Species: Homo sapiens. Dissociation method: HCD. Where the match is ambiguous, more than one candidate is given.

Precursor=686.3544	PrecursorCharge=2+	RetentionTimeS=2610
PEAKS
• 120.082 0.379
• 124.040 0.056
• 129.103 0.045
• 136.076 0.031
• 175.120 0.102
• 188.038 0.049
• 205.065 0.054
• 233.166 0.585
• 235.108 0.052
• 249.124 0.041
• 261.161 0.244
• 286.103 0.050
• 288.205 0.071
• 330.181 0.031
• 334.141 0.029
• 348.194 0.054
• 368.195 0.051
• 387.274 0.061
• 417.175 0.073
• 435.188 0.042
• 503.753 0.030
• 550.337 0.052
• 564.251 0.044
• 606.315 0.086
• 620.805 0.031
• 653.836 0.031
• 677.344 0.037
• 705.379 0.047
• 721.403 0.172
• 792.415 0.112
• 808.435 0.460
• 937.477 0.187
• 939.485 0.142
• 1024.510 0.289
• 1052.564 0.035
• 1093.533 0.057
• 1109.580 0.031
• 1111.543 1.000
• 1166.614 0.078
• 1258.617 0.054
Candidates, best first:
1. LFSSESGNYVIR | 0.99
Mods: none
Calculated monoisotopic mass: 1370.6830 Da
Fragment matches:
| m/z | ion |
|---|---|
| 1111.543 | y10 |
| 233.166 | a2 |
| 808.435 | y7 |
| 120.082 | imm F |
| 1024.510 | y9 |
| 261.161 | b2 |
| 937.477 | y8 |
| 721.403 | y6 |
| 175.120 | y1 |
| 288.205 | y2 |
| 387.274 | y3 |
| 1093.533 | y10-H2O |
| 348.194 | b3 |
| 1258.617 | y11 |
| 550.337 | y4 |
| 235.108 | internal-FS |
| 677.344 | p-H2O++ |
| 136.076 | imm Y |
| 620.805 | y11-H2O++ |
| 330.181 | b3-H2O |
| 503.753 | y9-H2O++ |